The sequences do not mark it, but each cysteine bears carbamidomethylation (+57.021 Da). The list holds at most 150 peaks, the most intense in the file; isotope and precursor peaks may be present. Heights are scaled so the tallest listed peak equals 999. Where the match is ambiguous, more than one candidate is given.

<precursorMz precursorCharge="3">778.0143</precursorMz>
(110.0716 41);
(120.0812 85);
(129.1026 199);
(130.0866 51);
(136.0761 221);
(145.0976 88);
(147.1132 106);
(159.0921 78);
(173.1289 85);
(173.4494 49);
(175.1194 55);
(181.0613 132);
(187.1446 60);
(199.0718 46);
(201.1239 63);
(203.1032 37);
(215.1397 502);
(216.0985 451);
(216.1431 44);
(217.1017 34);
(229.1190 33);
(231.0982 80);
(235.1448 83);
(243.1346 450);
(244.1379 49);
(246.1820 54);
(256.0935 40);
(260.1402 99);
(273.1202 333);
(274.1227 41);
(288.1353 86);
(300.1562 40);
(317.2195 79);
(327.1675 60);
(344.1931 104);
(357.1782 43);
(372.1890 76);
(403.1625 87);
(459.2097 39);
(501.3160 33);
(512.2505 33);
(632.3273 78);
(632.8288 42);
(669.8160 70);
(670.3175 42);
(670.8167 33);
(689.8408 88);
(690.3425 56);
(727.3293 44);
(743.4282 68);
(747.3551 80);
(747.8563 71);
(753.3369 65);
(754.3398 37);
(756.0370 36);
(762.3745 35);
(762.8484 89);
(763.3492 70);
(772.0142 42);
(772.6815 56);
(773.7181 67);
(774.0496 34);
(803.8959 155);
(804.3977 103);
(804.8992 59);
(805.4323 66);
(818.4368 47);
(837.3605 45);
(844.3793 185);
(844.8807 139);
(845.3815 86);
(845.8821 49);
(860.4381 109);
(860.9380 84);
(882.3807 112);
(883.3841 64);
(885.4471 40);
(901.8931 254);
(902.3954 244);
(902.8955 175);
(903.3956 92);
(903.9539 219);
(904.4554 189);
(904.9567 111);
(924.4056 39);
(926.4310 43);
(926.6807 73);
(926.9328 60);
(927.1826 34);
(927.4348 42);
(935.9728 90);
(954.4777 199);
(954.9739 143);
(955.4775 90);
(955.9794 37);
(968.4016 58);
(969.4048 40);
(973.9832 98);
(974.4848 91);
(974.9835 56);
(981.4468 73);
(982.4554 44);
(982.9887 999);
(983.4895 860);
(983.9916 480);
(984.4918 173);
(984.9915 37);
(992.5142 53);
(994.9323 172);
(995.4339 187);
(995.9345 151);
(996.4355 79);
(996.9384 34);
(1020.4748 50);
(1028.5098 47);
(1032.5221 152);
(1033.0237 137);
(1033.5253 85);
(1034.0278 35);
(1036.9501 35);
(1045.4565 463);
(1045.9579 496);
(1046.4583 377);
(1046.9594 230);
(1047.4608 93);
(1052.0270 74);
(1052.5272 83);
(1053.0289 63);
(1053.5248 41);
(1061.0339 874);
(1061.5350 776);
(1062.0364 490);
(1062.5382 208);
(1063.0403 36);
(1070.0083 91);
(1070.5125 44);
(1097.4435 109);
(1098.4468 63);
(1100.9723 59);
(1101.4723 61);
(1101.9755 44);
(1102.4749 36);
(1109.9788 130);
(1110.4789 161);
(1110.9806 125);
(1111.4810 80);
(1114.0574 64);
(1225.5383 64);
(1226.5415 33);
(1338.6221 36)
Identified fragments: [(129.1026, "y1-H2O"), (130.0866, "y1-NH3"), (136.0761, "imm. Y"), (147.1132, "y1"), (159.0921, "imm. W"), (215.1397, "a2"), (216.1431, "a2 M+1"), (243.1346, "b2"), (244.1379, "b2 M+1"), (246.1820, "y2"), (300.1562, "int(ADL)"), (317.2195, "y3"), (403.1625, "int(TWD)"), (512.2505, "b4-H2O"), (669.8160, "y11 2+"), (670.3175, "y11 2+ M+1"), (670.8167, "y11 2+ M+2"), (727.3293, "y12 2+"), (762.8484, "y13 2+"), (763.3492, "y13 2+ M+1"), (772.0142, "p-H2O 3+"), (837.3605, "y7"), (844.3793, "y14 2+"), (844.8807, "y14 2+ M+1"), (845.3815, "y14 2+ M+2"), (845.8821, "y14 2+ M+3"), (901.8931, "y15 2+"), (902.3954, "y15 2+ M+1"), (902.8955, "y15 2+ M+2"), (903.3956, "y15 2+ M+3"), (968.4016, "y8"), (969.4048, "y8 M+1"), (994.9323, "y16 2+"), (995.4339, "y16 2+ M+1"), (995.9345, "y16 2+ M+2"), (996.4355, "y16 2+ M+3"), (1045.4565, "y17 2+"), (1045.9579, "y17 2+ M+1"), (1046.4583, "y17 2+ M+2"), (1046.9594, "y17 2+ M+3"), (1097.4435, "y9"), (1098.4468, "y9 M+1"), (1100.9723, "y18-H2O 2+"), (1101.4723, "y18-H2O 2+ M+1"), (1101.9755, "y18-H2O 2+ M+2"), (1102.4749, "y18-H2O 2+ M+3"), (1109.9788, "y18 2+"), (1110.4789, "y18 2+ M+1"), (1110.9806, "y18 2+ M+2"), (1111.4810, "y18 2+ M+3"), (1225.5383, "y10"), (1226.5415, "y10 M+1"), (1338.6221, "y11")]
Peptide call: IETWDYADLKEMCNMDAVK
Reliability: firm
Modifications: only the fixed ones; Molecular formula: C100H154N24O34S3; Observed mass: 2331.021 Da

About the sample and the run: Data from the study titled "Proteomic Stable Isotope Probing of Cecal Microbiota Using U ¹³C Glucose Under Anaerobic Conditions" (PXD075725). Conditions of this sample: organism: mouse cecal microbiota; treatment: 100% U-13C glucose labelling; medium: deoxygenated M9 medium with 0.3 g/L sodium thioglycolate; setting: anaerobic incubation. enzyme=trypsin. Spectra were acquired by HCD fragmentation; the instrument was Orbitrap Fusion Lumos.